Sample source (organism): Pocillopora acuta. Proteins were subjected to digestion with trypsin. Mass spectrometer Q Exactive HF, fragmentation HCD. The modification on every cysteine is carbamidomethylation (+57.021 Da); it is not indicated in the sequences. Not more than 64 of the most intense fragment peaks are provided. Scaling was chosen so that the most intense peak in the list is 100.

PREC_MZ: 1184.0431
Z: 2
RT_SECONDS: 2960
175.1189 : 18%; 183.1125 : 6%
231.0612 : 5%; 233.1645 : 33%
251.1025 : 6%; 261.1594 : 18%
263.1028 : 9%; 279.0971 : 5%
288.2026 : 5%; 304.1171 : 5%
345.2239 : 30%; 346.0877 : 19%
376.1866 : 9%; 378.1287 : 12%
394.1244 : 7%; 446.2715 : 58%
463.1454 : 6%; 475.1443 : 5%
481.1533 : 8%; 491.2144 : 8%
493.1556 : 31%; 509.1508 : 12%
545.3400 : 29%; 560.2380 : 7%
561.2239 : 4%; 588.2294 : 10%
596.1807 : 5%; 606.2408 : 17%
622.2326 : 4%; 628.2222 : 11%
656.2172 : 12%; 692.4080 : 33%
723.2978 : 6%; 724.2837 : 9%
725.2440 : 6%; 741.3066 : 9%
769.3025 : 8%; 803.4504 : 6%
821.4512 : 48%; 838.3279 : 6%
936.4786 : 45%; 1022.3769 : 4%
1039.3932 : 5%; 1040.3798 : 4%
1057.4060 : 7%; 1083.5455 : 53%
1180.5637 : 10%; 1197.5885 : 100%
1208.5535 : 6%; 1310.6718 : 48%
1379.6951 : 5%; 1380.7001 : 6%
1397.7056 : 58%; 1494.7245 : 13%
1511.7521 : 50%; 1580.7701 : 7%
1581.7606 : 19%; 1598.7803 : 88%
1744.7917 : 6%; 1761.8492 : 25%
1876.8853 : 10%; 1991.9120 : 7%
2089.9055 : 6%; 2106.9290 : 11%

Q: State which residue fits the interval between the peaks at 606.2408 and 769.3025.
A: Taking the difference yields 163.0617, in agreement with tyrosine (Y), residue mass 163.0633.

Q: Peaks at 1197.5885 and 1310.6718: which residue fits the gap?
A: The two peaks differ by 113.0833; this matches leucine or isoleucine (L/I), residue mass 113.0841.

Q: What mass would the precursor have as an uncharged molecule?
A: The expression (m/z − 1.00728) × 2 evaluates to 2366.072 Da.

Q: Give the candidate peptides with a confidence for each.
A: IFDDDYSNSLNFDEFVTGLR
Certainty: 0.99

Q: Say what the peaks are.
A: y1 = 175.1189, internal-DD = 231.0612, a2 = 233.1645, internal-YS = 251.1025, b2 = 261.1594, internal-FD = 263.1028, internal-DY = 279.0971, y2 = 288.2026, y3 = 345.2239, internal-DDD = 346.0877, b3 = 376.1866, internal-FDD = 378.1287, internal-DDY = 394.1244, y4 = 446.2715, internal-DDYS = 481.1533, b4 = 491.2144, internal-FDDD = 493.1556, internal-DDDY = 509.1508, y5 = 545.3400, b5-H2O = 588.2294, b5 = 606.2408, y6 = 692.4080, a6 = 741.3066, b6 = 769.3025, y7 = 821.4512, b7-H2O = 838.3279, y8 = 936.4786, b9-H2O = 1039.3932, b9-NH3 = 1040.3798, b9 = 1057.4060, y9 = 1083.5455, y10-NH3 = 1180.5637, y10 = 1197.5885, y11 = 1310.6718, y12-H2O = 1379.6951, y12-H2O isotope = 1380.7001, y12 = 1397.7056, y13-NH3 = 1494.7245, y13 = 1511.7521, y14-H2O = 1580.7701, y14-NH3 = 1581.7606, y14 = 1598.7803, y15 = 1761.8492, y16 = 1876.8853, y17 = 1991.9120, y18-NH3 = 2089.9055, y18 = 2106.9290

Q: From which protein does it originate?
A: EF-hand domain-containing protein (pdam_00013250, A0A3M6TII7, Pocillopora damicornis), residues 31 to 50 (shared; other genes: 1).

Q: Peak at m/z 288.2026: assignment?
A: m/z 288.2026 corresponds to y2, i.e. the last 2 residues (LR), charge 1+.

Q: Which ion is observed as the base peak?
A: The signal at m/z 1197.5885 corresponds to y10, namely the last 10 residues (NFDEFVTGLR), charge 1+.